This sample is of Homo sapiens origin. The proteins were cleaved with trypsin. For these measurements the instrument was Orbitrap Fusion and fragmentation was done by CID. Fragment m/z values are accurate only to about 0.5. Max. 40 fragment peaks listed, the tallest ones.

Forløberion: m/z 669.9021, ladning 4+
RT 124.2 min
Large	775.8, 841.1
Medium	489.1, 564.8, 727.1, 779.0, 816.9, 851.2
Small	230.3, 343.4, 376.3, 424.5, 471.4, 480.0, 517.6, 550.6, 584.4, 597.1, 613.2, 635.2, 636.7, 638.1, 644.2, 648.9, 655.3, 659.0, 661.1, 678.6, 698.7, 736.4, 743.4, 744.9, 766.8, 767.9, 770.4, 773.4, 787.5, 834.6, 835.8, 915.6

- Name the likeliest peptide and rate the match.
  [TMT6plex]-IQLWK[TMT6plex]PPYTDENK[TMT6plex]K[TMT6plex] - 99%

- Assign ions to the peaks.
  {"b_1": 343.4, "y_1": 376.3, "b_2": 471.4, "y_4++": 489.1, "b_5++": 564.8, "b_3": 584.4, "y_7++": 678.6, "y_8++": 727.1, "b_4": 770.4, "y_9++": 775.8, "y_13+++": 779.0, "b_10++": 851.2, "b_11++": 915.6}

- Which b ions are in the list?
  b1, b2, b3, b4, b5, b10 and b11.

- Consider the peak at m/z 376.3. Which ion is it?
  The m/z 376.3 peak is y_1, meaning the last residue (K), charge 1+.

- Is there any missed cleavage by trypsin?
  1; cleavage was missed after K13.

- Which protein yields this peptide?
  NEDD8 ultimate buster 1 (NUB1, Q9Y5A7), residues 20 to 33.